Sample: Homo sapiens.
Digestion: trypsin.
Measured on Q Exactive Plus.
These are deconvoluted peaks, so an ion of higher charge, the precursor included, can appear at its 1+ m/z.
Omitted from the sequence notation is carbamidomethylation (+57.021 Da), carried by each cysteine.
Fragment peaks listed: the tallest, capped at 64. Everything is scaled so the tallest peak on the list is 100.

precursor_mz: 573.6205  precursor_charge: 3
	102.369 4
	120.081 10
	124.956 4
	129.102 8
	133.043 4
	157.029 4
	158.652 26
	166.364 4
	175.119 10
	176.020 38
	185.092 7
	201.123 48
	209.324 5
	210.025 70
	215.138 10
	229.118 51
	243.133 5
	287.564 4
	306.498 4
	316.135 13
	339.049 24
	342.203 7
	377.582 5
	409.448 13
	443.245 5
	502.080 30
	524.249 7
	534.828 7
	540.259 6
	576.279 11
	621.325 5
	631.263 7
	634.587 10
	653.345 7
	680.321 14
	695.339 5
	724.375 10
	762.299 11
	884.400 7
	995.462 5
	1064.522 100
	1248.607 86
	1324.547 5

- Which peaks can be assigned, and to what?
  175.119: y1
540.259: y5
653.345: y6
1064.522: y10
576.279: y11²⁺
1248.607: y12
229.118: b2
342.203: b3
524.249: y10-NH3²⁺
680.321: y13-H2O²⁺
201.123: a2
185.092: int(PS)
215.138: int(LE-CO)
243.133: int(LE)

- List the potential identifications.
  DLLEPSPADQLGNGHR, almost certain

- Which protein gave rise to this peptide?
  Ankyrin repeat and LEM domain-containing protein 2 (ANKLE2, Q86XL3), residues 773 to 788.

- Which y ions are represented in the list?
  y1, y5, y6, y10, y11 and y12.

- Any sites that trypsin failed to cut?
  No.

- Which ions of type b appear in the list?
  b2 and b3.